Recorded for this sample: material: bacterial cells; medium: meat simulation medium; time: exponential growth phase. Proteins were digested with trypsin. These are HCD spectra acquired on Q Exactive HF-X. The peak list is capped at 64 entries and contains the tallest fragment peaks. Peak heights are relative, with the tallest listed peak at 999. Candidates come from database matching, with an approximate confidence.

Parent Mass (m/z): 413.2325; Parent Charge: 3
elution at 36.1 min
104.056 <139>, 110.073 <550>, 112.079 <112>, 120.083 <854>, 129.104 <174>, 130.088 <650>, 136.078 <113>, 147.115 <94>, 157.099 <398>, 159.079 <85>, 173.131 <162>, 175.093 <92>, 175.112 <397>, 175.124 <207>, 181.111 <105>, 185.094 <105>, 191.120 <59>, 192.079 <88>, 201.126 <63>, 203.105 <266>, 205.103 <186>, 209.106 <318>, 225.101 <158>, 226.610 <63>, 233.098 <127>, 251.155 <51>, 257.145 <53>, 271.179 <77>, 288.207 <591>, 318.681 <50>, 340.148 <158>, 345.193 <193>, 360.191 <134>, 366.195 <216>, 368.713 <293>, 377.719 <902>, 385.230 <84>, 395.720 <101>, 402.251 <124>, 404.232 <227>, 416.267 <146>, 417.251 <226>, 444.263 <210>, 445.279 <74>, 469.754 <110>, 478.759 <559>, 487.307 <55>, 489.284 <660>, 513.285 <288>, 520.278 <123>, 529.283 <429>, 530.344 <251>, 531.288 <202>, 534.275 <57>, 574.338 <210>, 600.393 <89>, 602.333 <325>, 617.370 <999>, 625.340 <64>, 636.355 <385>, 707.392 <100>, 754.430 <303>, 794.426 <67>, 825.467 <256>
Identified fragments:
288.207 y2
402.251 y3
489.284 y4
636.355 y5
318.681 y5 2+
707.392 y6
794.426 y7
345.193 b3
444.263 b4
602.333 b6
271.179 y2-NH3
513.285 b5-H2O
257.145 b5-H2O 2+
416.267 a4
574.338 a6
120.083 immonium F
Candidates, best first:
1) RTSVSAFSNIR	0.99
Modified residues: none; Molecular formula: C52H88N18O17; Calculated monoisotopic mass: 1236.6575 Da; Error: +14.7 ppm; Intensity explained: 29%; Taxon: Carnobacterium divergens; Precursor neutral mass: 1236.676 Da